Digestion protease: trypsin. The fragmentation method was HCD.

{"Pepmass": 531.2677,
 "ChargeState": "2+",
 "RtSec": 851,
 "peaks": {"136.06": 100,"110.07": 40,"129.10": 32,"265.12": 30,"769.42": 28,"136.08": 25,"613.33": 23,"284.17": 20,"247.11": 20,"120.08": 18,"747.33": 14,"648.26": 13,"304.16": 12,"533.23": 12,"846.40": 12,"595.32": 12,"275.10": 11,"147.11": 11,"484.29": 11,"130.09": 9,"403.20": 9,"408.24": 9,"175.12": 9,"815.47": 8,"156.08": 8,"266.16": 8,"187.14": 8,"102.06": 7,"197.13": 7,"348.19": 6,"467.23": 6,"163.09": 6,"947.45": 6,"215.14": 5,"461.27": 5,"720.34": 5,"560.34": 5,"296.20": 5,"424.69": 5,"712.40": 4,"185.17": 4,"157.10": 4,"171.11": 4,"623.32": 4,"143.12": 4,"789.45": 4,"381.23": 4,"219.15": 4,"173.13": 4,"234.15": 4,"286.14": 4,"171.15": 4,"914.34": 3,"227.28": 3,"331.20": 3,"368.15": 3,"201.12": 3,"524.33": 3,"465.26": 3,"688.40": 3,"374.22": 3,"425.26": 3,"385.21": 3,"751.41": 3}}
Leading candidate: EYGVESLHK [near certain, 99%]
PTMs: none
Chemical formula: C47H72N12O16
Calculated mass: 1060.5189 Da
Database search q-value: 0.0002
Assignments: a1 at 102.06 | imm. H at 110.07 | y1-H2O at 129.10 | y1-NH3 at 130.09 | imm. Y at 136.08 | y1 at 147.11 | a2 at 265.12 | y2-H2O at 266.16 | b2-H2O at 275.10 | y2 at 284.17 | int GVE at 286.14 | y6-NH3++ at 348.19 | y7++ at 385.21 | int ESLH at 467.23 | y4 at 484.29 | y5-H2O at 595.32 | y5 at 613.33 | y6 at 712.40 | y7-H2O at 751.41 | y7 at 769.42